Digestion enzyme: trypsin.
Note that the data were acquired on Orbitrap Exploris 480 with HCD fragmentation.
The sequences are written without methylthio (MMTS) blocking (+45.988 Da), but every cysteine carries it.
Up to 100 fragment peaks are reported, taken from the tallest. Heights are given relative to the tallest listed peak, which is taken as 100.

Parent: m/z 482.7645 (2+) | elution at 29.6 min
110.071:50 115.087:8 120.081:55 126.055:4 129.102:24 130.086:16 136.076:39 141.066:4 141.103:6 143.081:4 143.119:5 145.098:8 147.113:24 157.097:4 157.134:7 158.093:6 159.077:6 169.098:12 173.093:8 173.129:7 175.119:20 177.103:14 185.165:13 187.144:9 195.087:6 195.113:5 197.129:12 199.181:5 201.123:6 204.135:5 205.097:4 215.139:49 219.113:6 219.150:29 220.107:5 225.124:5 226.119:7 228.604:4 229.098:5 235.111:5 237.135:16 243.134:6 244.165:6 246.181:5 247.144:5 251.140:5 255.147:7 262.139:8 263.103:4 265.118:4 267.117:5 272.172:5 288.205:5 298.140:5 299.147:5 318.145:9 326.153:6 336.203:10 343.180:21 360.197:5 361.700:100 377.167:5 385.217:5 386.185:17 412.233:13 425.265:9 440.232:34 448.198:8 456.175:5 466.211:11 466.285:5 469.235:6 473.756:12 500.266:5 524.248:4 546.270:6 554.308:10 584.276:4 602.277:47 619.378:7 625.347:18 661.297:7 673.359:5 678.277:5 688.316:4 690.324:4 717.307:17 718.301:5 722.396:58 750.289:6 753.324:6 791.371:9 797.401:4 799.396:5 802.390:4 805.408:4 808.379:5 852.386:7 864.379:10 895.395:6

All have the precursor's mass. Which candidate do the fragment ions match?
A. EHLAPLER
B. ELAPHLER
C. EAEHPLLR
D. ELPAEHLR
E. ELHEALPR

D - ELPAEHLR. The b and y ion matches total 2 for A, 5 for B, 2 for C, 8 for D and 5 for E.

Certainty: 99%
Labelled peaks: 175.12 y1, 288.21 y2, 425.27 y3, 554.31 y4, 625.35 y5, 722.40 y6, 361.70 y6(2+), 243.13 b2, 158.09 y1-NH3, 225.12 b2-H2O, 215.14 a2, 473.76 precursor-H2O(2+), 298.14 internal-PAE, 110.07 Imm-H